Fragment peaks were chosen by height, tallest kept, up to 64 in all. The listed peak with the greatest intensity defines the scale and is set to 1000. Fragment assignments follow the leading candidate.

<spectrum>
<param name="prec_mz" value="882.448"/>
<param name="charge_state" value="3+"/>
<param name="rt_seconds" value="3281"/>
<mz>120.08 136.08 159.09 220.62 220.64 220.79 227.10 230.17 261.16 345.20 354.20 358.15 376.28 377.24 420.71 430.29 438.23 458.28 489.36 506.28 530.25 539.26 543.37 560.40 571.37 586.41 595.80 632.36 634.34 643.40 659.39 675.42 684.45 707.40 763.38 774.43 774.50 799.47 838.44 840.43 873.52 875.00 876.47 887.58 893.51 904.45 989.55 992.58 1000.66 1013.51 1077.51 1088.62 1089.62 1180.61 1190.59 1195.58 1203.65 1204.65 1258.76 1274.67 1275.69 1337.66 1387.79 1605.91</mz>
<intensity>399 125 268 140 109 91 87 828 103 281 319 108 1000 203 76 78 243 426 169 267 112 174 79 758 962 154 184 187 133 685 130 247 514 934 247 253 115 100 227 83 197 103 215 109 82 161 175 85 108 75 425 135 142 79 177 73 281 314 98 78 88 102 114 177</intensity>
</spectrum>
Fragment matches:
mz,ion
120.08,imm. F
159.09,imm. W
230.17,cleaved tag
345.20,y4-H2O(2+)
354.20,y4(2+)
358.15,int GNW
376.28,y1
506.28,y2-NH3
632.36,b4
643.40,y4-CH4SO
707.40,y4
838.44,y5
1013.51,b8-CH4SO
1077.51,b8
1190.59,b9
1195.58,y8
1337.66,b10
Assignment: (+229.16)-AM(+15.99)ALNESDIFLGNWMPSM(+15.99)K(+229.16)
Confidence: fairly high
Modifications: a TMT 6/10/11-plex tag on the N-terminus, oxidation on M2, oxidation on M18 and a TMT 6/10/11-plex tag on K19 | Calculated monoisotopic mass: 2644.3105 Da | Share of listed intensity explained: 42% | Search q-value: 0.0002
Likely interfering peptide: (+229.16)-FEQELLVDALK(+229.16)/2 at m/z 882.02, with y2 489.36, y3 560.40, b3 634.34, y4 675.42, b4 763.38, y5 774.50, b5 876.47, y6 887.58, b6 989.55, y7 1000.66, b7 1088.62, b8 1203.65, b9 1274.67

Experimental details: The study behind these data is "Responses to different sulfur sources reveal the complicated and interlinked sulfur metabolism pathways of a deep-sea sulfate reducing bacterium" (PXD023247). The material is from Oceanidesulfovibrio marinus. Peptides were generated by digestion with trypsin. How were the spectra acquired? On Q Exactive Plus, using HCD.